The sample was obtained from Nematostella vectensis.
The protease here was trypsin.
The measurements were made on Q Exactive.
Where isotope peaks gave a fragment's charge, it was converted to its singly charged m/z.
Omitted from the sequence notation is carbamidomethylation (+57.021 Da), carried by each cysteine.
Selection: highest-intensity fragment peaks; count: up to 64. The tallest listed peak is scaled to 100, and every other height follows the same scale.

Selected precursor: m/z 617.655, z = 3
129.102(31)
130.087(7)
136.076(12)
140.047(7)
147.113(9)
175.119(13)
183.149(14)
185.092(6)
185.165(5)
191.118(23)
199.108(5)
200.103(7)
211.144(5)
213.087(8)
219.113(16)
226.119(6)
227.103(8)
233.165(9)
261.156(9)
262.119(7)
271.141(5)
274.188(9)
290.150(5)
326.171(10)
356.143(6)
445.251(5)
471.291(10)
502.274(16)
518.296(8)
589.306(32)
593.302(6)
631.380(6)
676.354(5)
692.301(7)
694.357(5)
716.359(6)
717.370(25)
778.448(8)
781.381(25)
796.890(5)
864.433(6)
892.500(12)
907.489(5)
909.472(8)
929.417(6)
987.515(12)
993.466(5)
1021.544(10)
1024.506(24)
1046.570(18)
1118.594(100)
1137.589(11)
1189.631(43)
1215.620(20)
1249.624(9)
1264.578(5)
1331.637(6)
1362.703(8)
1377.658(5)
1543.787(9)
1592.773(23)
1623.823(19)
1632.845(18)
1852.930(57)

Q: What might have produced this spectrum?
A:
* AFAQALKQEFQSGAAQR (confidence 0.99)

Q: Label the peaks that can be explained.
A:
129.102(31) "unknown"
130.087(7) "unknown"
136.076(12) "unknown"
140.047(7) "unknown"
147.113(9) "unknown"
175.119(13) "y1+"
183.149(14) "unknown"
185.092(6) "unknown"
185.165(5) "unknown"
191.118(23) "a2+"
199.108(5) "unknown"
200.103(7) "int GAA"
211.144(5) "unknown"
213.087(8) "unknown"
219.113(16) "b2+"
226.119(6) "unknown"
227.103(8) "unknown"
233.165(9) "unknown"
261.156(9) "unknown"
262.119(7) "unknown"
271.141(5) "int AQA"
274.188(9) "unknown"
290.150(5) "b3+"
326.171(10) "unknown"
356.143(6) "unknown"
445.251(5) "y4+"
471.291(10) "unknown"
502.274(16) "y5+"
518.296(8) "unknown"
589.306(32) "y6+"
593.302(6) "unknown"
631.380(6) "unknown"
676.354(5) "unknown"
692.301(7) "unknown"
694.357(5) "unknown"
716.359(6) "unknown"
717.370(25) "y7+"
778.448(8) "unknown"
781.381(25) "unknown"
796.890(5) "unknown"
864.433(6) "y8+"
892.500(12) "unknown"
907.489(5) "unknown"
909.472(8) "unknown"
929.417(6) "unknown"
987.515(12) "b9+"
993.466(5) "y9+"
1021.544(10) "unknown"
1024.506(24) "unknown"
1046.570(18) "unknown"
1118.594(100) "unknown"
1137.589(11) "unknown"
1189.631(43) "unknown"
1215.620(20) "unknown"
1249.624(9) "y11+"
1264.578(5) "unknown"
1331.637(6) "unknown"
1362.703(8) "y12+"
1377.658(5) "unknown"
1543.787(9) "y14-H2O+"
1592.773(23) "unknown"
1623.823(19) "unknown"
1632.845(18) "y15+"
1852.930(57) "unknown"

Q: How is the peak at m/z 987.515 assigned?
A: What appears at m/z 987.515 is b9+, namely the first 9 residues (AFAQALKQE), charge 1+.